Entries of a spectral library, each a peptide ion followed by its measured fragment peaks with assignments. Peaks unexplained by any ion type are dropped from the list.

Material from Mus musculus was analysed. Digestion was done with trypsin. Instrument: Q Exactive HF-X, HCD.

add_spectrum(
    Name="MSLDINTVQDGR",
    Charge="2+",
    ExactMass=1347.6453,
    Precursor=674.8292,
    msms=[(175.1191, 69, "y1"), (201.0687, 23, "b2-H2O"), (219.0796, 55, "b2"), (232.1404, 62, "y2"), (314.1529, 30, "b3-H2O"), (316.1525, 33, "int. SLD"), (347.1676, 13, "y3"), (447.1898, 46, "b4"), (475.2256, 29, "y4"), (574.2953, 28, "y5"), (772.3564, 17, "y7-NH3"), (789.3840, 100, "y7"), (902.4698, 46, "y8"), (1000.4700, 7, "y9-NH3"), (1017.4960, 55, "y9"), (1130.5773, 19, "y10"), (1217.6058, 15, "y11")]
)
Assignment confidence: 0.99

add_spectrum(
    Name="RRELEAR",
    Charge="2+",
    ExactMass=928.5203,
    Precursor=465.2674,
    msms=[(84.0452, 6, "immonium E-H2O"), (86.0972, 22, "immonium L/I"), (157.1090, 19, "y1-H2O"), (175.1198, 43, "y1"), (246.1569, 67, "y2"), (313.2095, 12, "b2"), (387.2187, 25, "y6 2+"), (456.7562, 100, "precursor-NH3 2+"), (555.3448, 3, "b4"), (599.3154, 8, "y5-H2O"), (617.3284, 6, "y5"), (667.3559, 8, "b5-NH3"), (684.3789, 13, "b5"), (755.4224, 5, "b6"), (773.4348, 7, "y6")]
)
Assignment confidence: 0.95

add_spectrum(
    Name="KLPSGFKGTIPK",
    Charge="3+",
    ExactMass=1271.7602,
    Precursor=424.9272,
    msms=[(120.0810, 33, "immonium F"), (129.1023, 100, "y1-H2O"), (147.1126, 17, "y1"), (226.1558, 12, "y2-H2O"), (244.1654, 43, "y2"), (389.1807, 5, "int. PSGF"), (459.2553, 38, "y9-NH3 2+"), (515.3161, 8, "y5"), (516.2977, 18, "y10 2+"), (847.5048, 2, "y8"), (934.5408, 4, "y9")]
)
Assignment confidence: 0.99